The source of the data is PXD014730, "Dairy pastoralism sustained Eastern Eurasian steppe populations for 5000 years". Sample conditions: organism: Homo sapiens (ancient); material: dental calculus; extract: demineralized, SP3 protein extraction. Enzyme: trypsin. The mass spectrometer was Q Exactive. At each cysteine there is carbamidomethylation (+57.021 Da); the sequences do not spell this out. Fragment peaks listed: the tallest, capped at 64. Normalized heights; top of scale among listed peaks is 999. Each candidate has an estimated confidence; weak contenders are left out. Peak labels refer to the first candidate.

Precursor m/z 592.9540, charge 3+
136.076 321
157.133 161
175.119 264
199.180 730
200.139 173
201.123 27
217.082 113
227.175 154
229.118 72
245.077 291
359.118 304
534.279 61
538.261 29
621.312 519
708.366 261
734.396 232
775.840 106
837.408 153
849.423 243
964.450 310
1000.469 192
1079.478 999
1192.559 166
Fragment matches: 175.119 y1; 534.279 y4; 621.312 y5; 734.396 y6; 849.423 y7; 964.450 y8; 1079.478 y9; 1192.559 y10; 775.840 y13^2; 227.175 b2; 199.180 a2; 200.139 internal AK; 201.123 internal IS; 217.082 internal DE-CO; 229.118 internal LD; 245.077 internal DE; 359.118 internal DEN
Possible identities:
- LLDENIDDDISCAKR, confident, 99%
Mass error: +2.4 ppm; Intensity explained: 81%; Bonds covered: 9 of 14; Observed mass: 1775.840 Da; Order taken from the database: D3-N5, C12-K14